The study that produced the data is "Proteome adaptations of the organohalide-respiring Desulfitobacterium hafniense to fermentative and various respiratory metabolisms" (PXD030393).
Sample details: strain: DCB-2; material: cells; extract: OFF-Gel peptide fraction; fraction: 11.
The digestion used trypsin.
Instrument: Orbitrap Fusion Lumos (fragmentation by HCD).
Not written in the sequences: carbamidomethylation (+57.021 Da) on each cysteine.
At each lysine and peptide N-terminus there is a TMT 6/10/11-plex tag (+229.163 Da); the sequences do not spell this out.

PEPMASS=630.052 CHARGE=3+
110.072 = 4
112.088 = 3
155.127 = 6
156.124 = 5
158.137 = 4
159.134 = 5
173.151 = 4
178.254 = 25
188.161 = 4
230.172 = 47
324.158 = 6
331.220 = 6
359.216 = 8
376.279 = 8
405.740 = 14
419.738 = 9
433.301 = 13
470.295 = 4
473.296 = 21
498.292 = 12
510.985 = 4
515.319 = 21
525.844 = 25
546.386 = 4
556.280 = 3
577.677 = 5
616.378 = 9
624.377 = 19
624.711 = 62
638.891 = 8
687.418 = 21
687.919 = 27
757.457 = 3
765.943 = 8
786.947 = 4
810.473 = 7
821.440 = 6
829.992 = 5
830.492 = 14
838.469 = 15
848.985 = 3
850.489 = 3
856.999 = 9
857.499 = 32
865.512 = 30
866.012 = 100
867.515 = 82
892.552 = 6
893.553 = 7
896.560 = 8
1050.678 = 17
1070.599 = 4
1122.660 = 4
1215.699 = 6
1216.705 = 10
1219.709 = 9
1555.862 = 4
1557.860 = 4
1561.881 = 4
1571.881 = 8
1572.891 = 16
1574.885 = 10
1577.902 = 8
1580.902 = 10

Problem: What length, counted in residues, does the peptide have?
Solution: It has 10 residues.

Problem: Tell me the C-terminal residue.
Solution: It is lysine (K).

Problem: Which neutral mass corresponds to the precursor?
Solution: In daltons, 1887.134, from (m/z − 1.00728) × 3.

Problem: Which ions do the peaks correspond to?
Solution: {"y1": 376.279, "y2": 433.301, "y5": 1050.678, "y5^2": 525.844, "y7^2": 638.891, "y8^2": 687.418, "b1": 359.216, "b2": 515.319, "b5": 838.469, "b5^2": 419.738, "b2-17": 498.292, "b5-17": 821.440, "a1": 331.220, "a5": 810.473, "precursor-17^3": 624.377, "internal-PPE": 324.158, "imm(R-17)": 112.088, "cleaved tag": 230.172, "y8^2 isotope": 687.919}

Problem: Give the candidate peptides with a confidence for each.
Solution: {"ERPPEPYKGK": 0.99}

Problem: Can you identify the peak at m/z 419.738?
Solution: The m/z 419.738 peak is b5^2, meaning the first 5 residues (ERPPE), charge 2+.

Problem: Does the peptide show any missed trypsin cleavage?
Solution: 1; cleavage was missed after K8.

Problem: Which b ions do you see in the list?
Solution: b1, b2 and b5.

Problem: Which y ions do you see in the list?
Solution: y1, y2, y5, y7 and y8.